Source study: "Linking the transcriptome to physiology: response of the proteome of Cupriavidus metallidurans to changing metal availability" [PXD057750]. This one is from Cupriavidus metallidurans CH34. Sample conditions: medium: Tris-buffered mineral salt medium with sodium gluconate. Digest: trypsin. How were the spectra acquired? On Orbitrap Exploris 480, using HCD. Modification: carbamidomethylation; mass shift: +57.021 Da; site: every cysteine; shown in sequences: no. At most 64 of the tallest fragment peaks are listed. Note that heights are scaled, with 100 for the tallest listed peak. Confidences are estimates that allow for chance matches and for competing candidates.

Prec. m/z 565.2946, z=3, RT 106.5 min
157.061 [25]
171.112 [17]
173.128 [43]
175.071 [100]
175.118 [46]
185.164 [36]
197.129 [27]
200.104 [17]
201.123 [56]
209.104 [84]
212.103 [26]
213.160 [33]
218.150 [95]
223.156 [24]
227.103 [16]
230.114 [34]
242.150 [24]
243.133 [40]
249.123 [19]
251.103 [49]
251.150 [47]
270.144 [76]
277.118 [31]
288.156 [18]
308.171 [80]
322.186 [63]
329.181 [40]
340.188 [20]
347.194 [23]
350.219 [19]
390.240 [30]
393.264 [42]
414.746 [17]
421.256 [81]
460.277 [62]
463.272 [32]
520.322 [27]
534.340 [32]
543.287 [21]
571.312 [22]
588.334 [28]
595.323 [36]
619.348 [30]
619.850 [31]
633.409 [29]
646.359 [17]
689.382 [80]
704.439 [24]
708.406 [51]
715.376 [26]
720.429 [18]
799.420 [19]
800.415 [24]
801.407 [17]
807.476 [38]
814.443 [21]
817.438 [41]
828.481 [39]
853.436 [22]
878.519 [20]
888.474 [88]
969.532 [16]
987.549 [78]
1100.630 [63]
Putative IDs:
  FEYTDIPPELVATAK | high
Modifications: none | Calculated mass: 1692.8611 Da | Precursor mass error: +0.5 ppm | Cleavages seen: 5 of 14 | Protein: Elongation factor G 2 (fusA2, Q1LAN7) | Residues: 202-216 | Species: Cupriavidus metallidurans | Precursor neutral mass: 1692.862 Da
Annotation:
218.150	y2
201.123	y2-NH3
828.481	y8
463.272	y9^2
277.118	b2
390.240	y4
249.123	a2
414.746	y8^2
Probably co-isolated: SSLVAHLVAQTQLEAK, charge 3, m/z 565.65; its peaks: b2 175.071, b3 288.156, y3 347.194, y4 460.277, y5 588.334, b6 595.323, y6 689.382, b7 708.406, b8 807.476, y7 817.438, y8 888.474, y9 987.549, y10 1100.630